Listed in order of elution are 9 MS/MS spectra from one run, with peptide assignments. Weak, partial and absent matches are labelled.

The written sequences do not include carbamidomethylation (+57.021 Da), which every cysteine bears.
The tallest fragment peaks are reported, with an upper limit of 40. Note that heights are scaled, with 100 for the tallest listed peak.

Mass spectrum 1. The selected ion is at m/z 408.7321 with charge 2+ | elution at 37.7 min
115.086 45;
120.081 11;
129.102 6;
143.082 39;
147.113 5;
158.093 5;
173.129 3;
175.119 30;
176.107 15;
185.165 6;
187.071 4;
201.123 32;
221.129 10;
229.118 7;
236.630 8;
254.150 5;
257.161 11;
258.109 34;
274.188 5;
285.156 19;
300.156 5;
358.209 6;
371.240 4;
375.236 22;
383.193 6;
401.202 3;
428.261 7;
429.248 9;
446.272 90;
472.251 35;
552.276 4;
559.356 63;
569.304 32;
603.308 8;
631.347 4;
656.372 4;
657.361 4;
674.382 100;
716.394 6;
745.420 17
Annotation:
* 175.119 = y1
* 274.188 = y2
* 375.236 = y3
* 446.272 = y4
* 559.356 = y5
* 674.382 = y6
* 745.420 = y7
* 143.082 = b2
* 258.109 = b3
* 158.093 = y1-NH3
* 257.161 = y2-NH3
* 358.209 = y3-NH3
* 428.261 = y4-H2O
* 429.248 = y4-NH3
* 656.372 = y6-H2O
* 657.361 = y6-NH3
* 115.086 = a2
* 173.129 = int. TV-CO
* 187.071 = int. AD
* 201.123 = int. TV
* 229.118 = int. DI
* 300.156 = int. ADI
* 401.202 = int. DIAT
Top candidate: AADIATVR
Reliability: very strong, 99%
Not ruled out: nothing close

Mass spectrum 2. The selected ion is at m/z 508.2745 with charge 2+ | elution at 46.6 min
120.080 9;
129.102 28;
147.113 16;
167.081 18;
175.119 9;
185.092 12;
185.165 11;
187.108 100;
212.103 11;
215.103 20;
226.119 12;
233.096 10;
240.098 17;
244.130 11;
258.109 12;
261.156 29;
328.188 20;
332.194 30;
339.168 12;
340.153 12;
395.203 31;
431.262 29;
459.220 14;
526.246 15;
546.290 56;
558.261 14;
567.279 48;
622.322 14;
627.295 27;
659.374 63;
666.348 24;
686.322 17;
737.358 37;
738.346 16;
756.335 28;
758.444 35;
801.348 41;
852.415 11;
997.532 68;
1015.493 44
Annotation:
* 147.113 = y1
* 261.156 = y2
* 332.194 = y3
* 431.262 = y4
* 546.290 = y5
* 659.374 = y6
* 758.444 = y7
* 258.109 = b2
* 129.102 = y1-H2O
* 244.130 = y2-NH3
* 240.098 = b2-H2O
* 339.168 = b3-H2O
* 340.153 = b3-NH3
* 567.279 = b5-H2O
* 666.348 = b6-H2O
* 852.415 = b8-NH3
* 328.188 = int. VLD
Top candidate: QEVLDVANK
Reliability: very strong, 99%
Not ruled out: nothing close

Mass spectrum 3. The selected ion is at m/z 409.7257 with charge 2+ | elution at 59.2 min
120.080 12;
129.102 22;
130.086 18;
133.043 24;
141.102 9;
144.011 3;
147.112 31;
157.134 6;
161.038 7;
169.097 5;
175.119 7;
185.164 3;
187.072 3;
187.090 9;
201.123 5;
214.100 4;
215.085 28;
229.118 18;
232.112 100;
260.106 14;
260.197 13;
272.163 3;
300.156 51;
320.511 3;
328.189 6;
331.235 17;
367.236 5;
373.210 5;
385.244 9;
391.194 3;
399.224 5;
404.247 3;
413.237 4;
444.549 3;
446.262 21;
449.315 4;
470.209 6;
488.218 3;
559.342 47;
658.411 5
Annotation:
* 147.112 = y1
* 260.197 = y2
* 331.235 = y3
* 446.262 = y4
* 559.342 = y5
* 658.411 = y6
* 260.106 = b2
* 488.218 = b4
* 129.102 = y1-H2O
* 130.086 = y1-NH3
* 470.209 = b4-H2O
* 133.043 = a1
* 232.112 = a2
* 187.072 = int. DA
* 201.123 = int. LD-CO
* 229.118 = int. LD
* 300.156 = int. LDA
* 328.189 = int. VLD
* 399.224 = int. VLDA
* 413.237 = int. LDAI
Top candidate: CVLDAIK
Reliability: very strong, 99%
Not ruled out: nothing close

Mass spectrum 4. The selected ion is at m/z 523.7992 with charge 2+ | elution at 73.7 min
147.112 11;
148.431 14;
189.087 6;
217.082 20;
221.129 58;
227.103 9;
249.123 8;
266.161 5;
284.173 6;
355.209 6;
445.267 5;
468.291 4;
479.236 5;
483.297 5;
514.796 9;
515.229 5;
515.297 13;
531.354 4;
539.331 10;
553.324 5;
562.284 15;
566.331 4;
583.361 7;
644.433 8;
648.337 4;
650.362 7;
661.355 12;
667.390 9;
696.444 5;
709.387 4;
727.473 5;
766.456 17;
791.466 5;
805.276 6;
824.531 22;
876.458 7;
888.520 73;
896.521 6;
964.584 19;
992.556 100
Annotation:
* 147.112 = y1
* 648.337 = y6
* 514.796 = precursor-H2O^2+
Top candidate: SVLVMAGELK
Reliability: weak, 60%
Not ruled out: anything else - weak, 40%

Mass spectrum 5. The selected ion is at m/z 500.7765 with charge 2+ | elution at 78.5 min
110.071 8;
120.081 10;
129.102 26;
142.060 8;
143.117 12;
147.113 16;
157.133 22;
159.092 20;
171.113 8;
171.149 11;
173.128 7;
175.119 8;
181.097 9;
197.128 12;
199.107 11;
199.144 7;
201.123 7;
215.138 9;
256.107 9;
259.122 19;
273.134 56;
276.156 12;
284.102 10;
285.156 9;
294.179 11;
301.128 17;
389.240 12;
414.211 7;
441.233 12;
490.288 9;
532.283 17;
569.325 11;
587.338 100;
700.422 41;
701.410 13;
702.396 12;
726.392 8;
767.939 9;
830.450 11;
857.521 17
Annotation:
* 147.113 = y1
* 276.156 = y2
* 389.240 = y3
* 490.288 = y4
* 587.338 = y5
* 294.179 = y5^2+
* 700.422 = y6
* 301.128 = b2
* 414.211 = b3
* 129.102 = y1-H2O
* 569.325 = y5-H2O
* 284.102 = b2-NH3
* 273.134 = a2
* 171.113 = int. PT-CO
* 181.097 = int. PT-H2O
* 197.128 = int. TL-H2O
* 199.107 = int. PT
* 215.138 = int. TL
* 441.233 = int. PTLE
* 159.092 = Imm-W
Top candidate: NWLPTLEK
Reliability: very strong, 99%
Not ruled out: nothing close

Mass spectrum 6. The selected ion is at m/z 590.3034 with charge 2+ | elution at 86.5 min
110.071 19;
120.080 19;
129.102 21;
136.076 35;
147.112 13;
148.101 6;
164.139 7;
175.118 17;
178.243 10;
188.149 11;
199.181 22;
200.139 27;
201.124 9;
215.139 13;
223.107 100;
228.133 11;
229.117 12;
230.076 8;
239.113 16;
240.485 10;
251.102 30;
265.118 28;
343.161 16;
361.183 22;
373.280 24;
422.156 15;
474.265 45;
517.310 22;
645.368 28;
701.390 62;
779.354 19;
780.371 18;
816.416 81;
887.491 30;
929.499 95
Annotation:
* 175.118 = y1
* 361.183 = y3
* 474.265 = y4
* 701.390 = y6
* 816.416 = y7
* 929.499 = y8
* 251.102 = b2
* 223.107 = a2
* 200.139 = int. NI-CO
* 201.124 = int. LD-CO
* 228.133 = int. NI
* 229.117 = int. LD
* 230.076 = int. DN
* 343.161 = int. LDN
* 136.076 = Imm-Y
Top candidate: SYLDNILGER
Reliability: strong, 95%
Not ruled out: nothing close

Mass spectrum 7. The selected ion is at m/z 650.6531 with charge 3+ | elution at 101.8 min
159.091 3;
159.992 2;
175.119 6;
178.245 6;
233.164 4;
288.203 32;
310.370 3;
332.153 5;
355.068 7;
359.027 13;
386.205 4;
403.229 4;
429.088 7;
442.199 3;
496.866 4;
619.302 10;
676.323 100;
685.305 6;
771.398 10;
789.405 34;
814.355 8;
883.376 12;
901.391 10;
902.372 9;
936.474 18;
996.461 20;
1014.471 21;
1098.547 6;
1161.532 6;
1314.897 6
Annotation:
* 175.119 = y1
* 288.203 = y2
* 403.229 = y3
* 619.302 = y5
* 676.323 = y6
* 789.405 = y7
* 936.474 = y8
* 685.305 = b5
* 814.355 = b6
* 901.391 = b7
* 1014.471 = b8
* 1161.532 = b9
* 386.205 = y3-NH3
* 771.398 = y7-H2O
* 883.376 = b7-H2O
* 442.199 = b7-H2O^2+
* 996.461 = b8-H2O
* 159.091 = Imm-W
Top candidate: TWM[Oxidation]HLESIFIGSEDIR
Reliability: strong, 95%
Not ruled out: nothing close

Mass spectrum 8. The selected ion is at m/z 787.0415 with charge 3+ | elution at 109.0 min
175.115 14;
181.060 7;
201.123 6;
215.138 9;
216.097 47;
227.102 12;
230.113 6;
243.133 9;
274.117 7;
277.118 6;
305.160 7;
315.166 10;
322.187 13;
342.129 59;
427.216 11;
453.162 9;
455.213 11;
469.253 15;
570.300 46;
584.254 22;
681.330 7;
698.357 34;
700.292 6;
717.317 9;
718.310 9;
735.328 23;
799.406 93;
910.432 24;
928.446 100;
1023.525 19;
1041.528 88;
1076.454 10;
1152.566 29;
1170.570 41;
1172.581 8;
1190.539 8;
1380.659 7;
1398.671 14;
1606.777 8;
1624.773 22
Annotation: no assignments
Top candidate: no confident match

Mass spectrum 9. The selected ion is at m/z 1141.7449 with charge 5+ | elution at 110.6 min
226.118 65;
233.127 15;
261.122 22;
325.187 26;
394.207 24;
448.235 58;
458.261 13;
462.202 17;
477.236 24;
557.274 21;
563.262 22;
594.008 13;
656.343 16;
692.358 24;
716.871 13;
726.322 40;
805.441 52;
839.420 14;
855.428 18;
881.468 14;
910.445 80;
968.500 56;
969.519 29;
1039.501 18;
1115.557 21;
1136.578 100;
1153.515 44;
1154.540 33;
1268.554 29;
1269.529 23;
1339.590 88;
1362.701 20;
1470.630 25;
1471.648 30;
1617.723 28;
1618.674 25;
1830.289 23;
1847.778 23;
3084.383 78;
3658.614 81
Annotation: no assignments
Top candidate: not identified

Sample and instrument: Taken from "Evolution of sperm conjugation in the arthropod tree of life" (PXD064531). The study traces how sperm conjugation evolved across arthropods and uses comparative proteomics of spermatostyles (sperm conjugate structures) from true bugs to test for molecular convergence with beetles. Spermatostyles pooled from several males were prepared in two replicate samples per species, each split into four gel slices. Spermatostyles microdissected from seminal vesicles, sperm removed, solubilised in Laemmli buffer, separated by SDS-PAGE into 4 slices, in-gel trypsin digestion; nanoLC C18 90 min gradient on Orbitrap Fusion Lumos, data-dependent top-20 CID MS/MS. Experimental condition: organism: Lepyronia quadrangularis; material: spermatostyles (pooled from several males); extract: SDS-PAGE gel slice, in-gel tryptic digest; fraction: gel slice 1. Peptides were generated by digestion with trypsin. For these measurements the instrument was Orbitrap Fusion Lumos.